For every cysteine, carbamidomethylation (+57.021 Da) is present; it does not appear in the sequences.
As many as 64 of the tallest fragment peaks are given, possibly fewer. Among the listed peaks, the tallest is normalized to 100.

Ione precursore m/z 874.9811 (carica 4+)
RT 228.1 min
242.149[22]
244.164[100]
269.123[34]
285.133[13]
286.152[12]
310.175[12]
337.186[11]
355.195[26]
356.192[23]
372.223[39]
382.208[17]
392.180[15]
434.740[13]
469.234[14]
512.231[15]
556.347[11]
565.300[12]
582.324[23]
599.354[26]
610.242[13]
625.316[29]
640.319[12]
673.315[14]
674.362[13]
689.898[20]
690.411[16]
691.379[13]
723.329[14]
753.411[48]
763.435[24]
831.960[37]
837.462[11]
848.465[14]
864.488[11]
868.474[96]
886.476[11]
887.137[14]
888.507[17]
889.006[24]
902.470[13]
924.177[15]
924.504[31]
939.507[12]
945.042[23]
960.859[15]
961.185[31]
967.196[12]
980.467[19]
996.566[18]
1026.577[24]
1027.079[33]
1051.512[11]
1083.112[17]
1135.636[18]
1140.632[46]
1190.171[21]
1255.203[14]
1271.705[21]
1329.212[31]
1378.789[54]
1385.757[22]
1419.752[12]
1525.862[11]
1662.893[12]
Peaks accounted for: {"244.164": "y2+", "868.474": "y8+", "1378.789": "y13+", "753.411": "y7-H2O+", "1140.632": "y20++", "372.223": "b3+", "831.960": "y15++", "1027.079": "y18++ isotope", "924.504": "y24+++ isotope", "1329.212": "y23++", "625.316": "internal PGEEVI", "355.195": "b3-NH3+", "599.354": "b5+", "763.435": "y14++", "889.006": "y16++ isotope", "1026.577": "y18++", "356.192": "internal NLQ", "582.324": "b5-NH3+", "945.042": "y17++", "242.149": "internal LQ", "1385.757": "y24++", "1271.705": "y22++", "1190.171": "y21++", "689.898": "y13++", "996.566": "y9+", "1083.112": "y19++", "888.507": "y16++", "392.180": "internal LDY", "512.231": "internal PGEEV", "924.177": "y24+++", "469.234": "b4-NH3+", "285.133": "internal HF", "434.740": "y8++", "1662.893": "y15+", "886.476": "y23+++", "1525.862": "y14+"}
Peptide: (carb)-SLKNLQLDYVDLYLIHFPVSVKPGEEVIPK
Conf.: 90%
Competing matches: SLK(carb)NLQLDYVDLYLIHFPVSVKPGEEVIPK, 5%
Too few site-determining ions to place the modification firmly.
PTMs: carbamylation on the N-terminus | Chemical formula: C164H258N38O46 | Matched intensity: 71% | Neutral mass: 3495.895 Da

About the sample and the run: Biological source: Homo sapiens. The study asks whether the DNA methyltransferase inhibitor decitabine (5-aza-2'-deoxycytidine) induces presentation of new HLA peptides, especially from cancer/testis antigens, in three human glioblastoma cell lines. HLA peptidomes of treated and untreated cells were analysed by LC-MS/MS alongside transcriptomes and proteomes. Experimental condition: material: glioblastoma cell line cells. Tandem mass spectra were obtained by HCD.